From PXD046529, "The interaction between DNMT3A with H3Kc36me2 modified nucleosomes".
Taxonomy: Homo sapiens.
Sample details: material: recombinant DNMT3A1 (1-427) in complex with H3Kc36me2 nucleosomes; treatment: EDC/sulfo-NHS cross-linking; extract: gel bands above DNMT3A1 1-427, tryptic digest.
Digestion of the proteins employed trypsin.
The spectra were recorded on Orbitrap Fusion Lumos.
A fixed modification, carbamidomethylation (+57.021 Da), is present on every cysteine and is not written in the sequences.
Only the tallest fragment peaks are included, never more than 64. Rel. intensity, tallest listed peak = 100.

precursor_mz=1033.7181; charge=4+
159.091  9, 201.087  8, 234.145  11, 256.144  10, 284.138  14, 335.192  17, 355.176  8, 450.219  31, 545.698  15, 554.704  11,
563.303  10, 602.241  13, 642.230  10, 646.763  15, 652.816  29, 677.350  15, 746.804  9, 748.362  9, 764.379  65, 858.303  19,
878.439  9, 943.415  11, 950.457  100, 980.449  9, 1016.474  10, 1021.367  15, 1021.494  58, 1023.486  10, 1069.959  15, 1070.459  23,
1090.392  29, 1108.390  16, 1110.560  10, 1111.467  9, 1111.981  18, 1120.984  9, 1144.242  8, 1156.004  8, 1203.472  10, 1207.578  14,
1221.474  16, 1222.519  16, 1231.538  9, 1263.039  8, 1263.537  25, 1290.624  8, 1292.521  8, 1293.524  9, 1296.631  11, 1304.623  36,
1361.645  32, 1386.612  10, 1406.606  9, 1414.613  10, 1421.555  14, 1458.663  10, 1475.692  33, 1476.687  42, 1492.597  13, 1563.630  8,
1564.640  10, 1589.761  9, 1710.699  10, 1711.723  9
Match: no reliable match